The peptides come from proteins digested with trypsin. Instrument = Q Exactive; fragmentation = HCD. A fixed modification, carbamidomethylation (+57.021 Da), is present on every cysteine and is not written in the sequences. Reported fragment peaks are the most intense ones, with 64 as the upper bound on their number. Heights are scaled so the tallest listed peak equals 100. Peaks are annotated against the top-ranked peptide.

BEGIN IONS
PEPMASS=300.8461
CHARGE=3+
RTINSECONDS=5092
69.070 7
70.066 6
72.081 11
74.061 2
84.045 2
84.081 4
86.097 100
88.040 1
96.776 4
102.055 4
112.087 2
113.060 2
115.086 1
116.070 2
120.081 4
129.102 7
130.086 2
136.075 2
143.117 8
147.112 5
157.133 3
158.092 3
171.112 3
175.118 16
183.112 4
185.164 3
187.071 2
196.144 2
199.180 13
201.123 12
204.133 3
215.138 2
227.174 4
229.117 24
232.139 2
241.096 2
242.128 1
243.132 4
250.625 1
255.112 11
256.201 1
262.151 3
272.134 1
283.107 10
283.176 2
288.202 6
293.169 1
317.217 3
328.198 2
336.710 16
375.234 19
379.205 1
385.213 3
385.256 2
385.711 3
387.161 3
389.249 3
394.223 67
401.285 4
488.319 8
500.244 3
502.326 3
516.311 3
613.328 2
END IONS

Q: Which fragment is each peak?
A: y1 +R (175.118), y2 +L (288.202), y3 +I (401.285), y4 +D (516.311), y5^2 +R (336.710), y6^2 +D (394.223), b2 +LD (229.117), b4 +RD (500.244), b4^2 (250.625), b5 +I (613.328), y1-NH3 (158.092), y5-NH3^2 (328.198), y6-NH3^2 (385.711), a2 (201.123), internal-IL-CO (199.180), internal-IL (227.174), internal-DR (272.134), internal-DRD (387.161), immonium L/I (86.097), immonium D (88.040), immonium R-NH3 (112.087)

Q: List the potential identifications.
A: LDRDILR
Conf.: confident

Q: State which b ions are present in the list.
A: b2, b4 and b5.

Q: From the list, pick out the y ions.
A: y1, y2, y3, y4, y5 and y6.